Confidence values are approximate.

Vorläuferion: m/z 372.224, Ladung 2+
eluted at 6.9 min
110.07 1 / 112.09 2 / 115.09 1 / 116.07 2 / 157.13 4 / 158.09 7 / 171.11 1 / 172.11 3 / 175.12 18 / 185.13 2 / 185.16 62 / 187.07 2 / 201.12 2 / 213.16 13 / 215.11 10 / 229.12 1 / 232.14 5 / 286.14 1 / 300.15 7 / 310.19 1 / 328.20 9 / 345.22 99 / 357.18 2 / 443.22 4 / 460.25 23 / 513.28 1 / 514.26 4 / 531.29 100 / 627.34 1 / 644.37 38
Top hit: VLADLGR
Estimated probability: 99%
Mods: none
Explained intensity: 98%
Measured neutral mass: 742.433 Da
Residues the ladder does not order: none
What each peak is: 531.29: y5+, 345.22: y3+, 185.16: a2+, 644.37: y6+, 460.25: y4+, 175.12: y1+, 213.16: b2+, 215.11: y2-NH3+, 328.20: y3-NH3+, 158.09: y1-NH3+, 300.15: int. LAD, 232.14: y2+, 514.26: y5-NH3+, 443.22: y4-NH3+, 157.13: int. LA-CO, 185.13: int. LA, 112.09: R-NH3 immonium, 201.12: int. DL-CO, 357.18: int. ADLG, 187.07: int. AD, 513.28: y5-H2O+, 229.12: int. DL, 627.34: y6-NH3+, 171.11: int. LG, 286.14: int. DLG

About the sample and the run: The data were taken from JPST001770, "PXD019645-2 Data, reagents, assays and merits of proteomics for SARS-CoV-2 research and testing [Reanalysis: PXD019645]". Protein digestion was performed with trypsin. Note that the instrument was Orbitrap Fusion Lumos.